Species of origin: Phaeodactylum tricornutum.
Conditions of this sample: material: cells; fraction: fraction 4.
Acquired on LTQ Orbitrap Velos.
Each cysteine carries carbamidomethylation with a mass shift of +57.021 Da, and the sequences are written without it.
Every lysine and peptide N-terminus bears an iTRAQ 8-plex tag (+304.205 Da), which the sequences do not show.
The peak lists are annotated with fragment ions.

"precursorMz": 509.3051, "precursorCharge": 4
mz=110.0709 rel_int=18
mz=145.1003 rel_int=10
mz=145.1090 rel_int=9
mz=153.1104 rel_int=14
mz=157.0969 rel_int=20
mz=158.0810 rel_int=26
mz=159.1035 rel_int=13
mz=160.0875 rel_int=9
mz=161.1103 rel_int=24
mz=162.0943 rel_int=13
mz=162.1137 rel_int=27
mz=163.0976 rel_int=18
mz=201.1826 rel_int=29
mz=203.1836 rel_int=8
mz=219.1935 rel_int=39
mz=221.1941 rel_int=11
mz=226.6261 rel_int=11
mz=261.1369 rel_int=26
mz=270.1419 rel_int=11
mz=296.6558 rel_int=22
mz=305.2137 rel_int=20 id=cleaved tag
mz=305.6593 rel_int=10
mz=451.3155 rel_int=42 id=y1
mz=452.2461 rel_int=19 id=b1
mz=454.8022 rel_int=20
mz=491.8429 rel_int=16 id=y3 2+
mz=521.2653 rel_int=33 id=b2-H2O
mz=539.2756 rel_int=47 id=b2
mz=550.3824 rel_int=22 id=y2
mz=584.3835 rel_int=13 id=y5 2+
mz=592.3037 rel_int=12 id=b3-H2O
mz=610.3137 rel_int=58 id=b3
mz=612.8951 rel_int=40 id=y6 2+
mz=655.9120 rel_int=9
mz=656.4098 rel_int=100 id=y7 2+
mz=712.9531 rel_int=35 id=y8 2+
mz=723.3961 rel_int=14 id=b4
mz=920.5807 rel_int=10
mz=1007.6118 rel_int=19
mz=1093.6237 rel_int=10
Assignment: M(+15.99)SALSGGQKVK - 99%
Mods: oxidation on M1 | Error: -7.8 ppm | Explained intensity: 52% | Precursor neutral mass: 2033.191 Da | Order not fixed by the main ion series: G7-Q8